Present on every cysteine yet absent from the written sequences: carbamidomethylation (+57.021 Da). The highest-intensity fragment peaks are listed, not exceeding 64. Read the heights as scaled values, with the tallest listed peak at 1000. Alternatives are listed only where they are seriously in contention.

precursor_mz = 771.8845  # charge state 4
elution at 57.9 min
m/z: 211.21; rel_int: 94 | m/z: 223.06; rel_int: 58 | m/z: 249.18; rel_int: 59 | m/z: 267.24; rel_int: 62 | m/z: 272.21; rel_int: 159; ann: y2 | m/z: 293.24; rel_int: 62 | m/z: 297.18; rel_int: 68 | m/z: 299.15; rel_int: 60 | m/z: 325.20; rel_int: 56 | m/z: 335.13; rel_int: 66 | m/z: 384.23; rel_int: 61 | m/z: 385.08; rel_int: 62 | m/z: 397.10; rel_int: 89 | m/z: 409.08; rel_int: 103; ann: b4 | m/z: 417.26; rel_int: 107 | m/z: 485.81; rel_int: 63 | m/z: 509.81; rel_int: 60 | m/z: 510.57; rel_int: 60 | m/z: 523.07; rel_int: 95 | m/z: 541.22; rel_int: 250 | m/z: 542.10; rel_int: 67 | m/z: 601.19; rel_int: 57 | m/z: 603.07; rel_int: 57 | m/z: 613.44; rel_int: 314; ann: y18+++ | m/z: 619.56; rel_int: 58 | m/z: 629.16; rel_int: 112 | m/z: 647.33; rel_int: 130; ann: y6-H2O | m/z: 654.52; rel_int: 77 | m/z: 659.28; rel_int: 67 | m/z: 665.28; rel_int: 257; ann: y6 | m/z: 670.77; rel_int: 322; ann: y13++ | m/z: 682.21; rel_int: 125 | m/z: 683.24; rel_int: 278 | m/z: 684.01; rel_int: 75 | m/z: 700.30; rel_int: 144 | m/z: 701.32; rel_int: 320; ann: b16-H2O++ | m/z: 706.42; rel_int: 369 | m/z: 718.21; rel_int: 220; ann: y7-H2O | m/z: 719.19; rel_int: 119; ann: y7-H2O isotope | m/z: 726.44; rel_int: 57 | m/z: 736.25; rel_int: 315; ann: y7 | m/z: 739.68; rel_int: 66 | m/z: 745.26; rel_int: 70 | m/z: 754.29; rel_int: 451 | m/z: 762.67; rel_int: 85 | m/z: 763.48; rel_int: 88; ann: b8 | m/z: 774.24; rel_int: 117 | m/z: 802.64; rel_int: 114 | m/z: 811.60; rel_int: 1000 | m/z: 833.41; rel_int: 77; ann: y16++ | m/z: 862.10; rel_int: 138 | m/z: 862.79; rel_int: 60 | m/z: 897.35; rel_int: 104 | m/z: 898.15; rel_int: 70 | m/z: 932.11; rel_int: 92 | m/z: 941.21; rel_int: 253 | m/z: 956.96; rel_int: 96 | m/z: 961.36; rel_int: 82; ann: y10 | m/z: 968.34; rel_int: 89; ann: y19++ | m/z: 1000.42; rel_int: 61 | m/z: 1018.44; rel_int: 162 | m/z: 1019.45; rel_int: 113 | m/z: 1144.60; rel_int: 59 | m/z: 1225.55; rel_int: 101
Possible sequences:
#1 ASSYSPAVAASSAPATHTSYSEGPAAPAPKPR, 90%
Formula: C134H206N38O46
Precursor error: +4.6 ppm
Explained intensity: 30%
Bonds covered: 10 of 31
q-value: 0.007
Neutral mass: 3083.509 Da
Residues whose order the peaks leave open: A1-Y4, S5-V8, A9-A13, A15-T16, H17-S19, Y20-E22, G23-A25, P27-K30, P31-R32

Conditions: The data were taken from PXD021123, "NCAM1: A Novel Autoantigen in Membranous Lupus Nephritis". Derived from Homo sapiens. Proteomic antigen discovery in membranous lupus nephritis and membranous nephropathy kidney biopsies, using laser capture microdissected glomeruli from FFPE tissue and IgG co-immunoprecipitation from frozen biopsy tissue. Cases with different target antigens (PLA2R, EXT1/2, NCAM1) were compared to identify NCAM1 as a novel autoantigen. The digesting enzyme was trypsin. Recorded on Orbitrap Fusion Lumos. Fragments were measured at unit resolution, so match them within 0.5 m/z.